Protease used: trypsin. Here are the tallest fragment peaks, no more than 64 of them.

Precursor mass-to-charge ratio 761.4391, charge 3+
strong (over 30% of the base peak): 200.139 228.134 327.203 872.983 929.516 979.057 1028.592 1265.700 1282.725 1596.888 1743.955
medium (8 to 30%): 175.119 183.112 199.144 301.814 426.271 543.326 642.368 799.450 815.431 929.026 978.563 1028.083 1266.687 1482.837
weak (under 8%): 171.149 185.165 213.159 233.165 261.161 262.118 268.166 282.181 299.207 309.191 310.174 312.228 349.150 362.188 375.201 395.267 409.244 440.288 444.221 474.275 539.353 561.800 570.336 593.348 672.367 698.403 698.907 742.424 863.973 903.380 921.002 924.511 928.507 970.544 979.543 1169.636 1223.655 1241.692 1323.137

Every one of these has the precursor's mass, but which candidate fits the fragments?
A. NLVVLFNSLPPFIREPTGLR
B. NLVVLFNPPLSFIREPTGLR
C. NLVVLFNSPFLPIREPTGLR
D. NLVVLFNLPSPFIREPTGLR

Candidate A, NLVVLFNSLPPFIREPTGLR. Match counts for b and y ions: 16 for A, 13 for B, 14 for C and 14 for D.

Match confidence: 0.99
Peak labels: 171.149 = internal-VV-CO, 175.119 = y1, 185.165 = internal-LV-CO, 199.144 = internal-VV, 200.139 = a2, 213.159 = internal-LV, 228.134 = b2, 233.165 = internal-LF-CO, 261.161 = internal-LF, 262.118 = internal-FN, 299.207 = a3, 309.191 = b3-H2O, 310.174 = b3-NH3, 312.228 = internal-LVV, 327.203 = b3, 349.150 = internal-FNS, 375.201 = internal-LFN, 409.244 = b4-NH3, 426.271 = b4, 539.353 = b5, 543.326 = y5, 593.348 = y10 2+, 672.367 = y6, 698.403 = y12 2+, 863.973 = y15-NH3 2+, 929.026 = y16 2+, 978.563 = y17 2+, 1028.083 = y18 2+, 1265.700 = y11-NH3, 1282.725 = y11, 1482.837 = y13, 1596.888 = y14, 1743.955 = y15